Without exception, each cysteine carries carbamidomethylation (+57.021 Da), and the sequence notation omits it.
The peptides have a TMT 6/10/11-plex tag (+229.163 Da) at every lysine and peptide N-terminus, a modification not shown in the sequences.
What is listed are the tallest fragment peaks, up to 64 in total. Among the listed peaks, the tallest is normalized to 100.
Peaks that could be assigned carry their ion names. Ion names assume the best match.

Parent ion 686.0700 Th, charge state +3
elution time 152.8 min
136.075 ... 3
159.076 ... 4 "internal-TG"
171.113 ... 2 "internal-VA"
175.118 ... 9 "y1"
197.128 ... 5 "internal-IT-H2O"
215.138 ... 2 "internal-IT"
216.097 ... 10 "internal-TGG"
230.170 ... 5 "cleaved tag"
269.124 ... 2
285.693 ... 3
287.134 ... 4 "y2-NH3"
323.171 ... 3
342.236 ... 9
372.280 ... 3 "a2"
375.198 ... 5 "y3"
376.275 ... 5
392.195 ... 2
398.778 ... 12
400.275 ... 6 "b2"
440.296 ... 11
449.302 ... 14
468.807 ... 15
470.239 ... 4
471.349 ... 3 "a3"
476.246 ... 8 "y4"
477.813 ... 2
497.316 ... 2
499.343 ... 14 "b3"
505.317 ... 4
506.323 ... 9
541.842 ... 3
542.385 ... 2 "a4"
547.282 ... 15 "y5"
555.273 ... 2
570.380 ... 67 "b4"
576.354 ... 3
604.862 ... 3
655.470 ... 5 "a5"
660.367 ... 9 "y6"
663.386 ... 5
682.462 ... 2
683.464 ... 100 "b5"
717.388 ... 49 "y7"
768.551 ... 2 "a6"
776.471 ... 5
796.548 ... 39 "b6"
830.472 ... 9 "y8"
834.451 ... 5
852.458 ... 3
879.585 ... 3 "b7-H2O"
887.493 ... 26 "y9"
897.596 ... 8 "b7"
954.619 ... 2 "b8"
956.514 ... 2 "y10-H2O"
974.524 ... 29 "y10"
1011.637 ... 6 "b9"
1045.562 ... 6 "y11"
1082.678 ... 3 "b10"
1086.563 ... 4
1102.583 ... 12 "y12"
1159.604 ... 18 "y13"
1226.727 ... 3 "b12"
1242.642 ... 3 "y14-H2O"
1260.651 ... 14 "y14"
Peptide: GLVALITGGASGLGLATAER (very high, 99%)
Elemental formula: C87[13C]4H159N24[15N]O28 | Precursor error: -0.4 ppm | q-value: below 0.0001

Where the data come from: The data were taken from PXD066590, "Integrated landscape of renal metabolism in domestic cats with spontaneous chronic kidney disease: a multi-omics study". In terms of species, the sample is from Felis catus. Conditions of this sample: material: kidney medulla. Proteins were proteolysed with trypsin. The mass spectrometer was Orbitrap Fusion Lumos.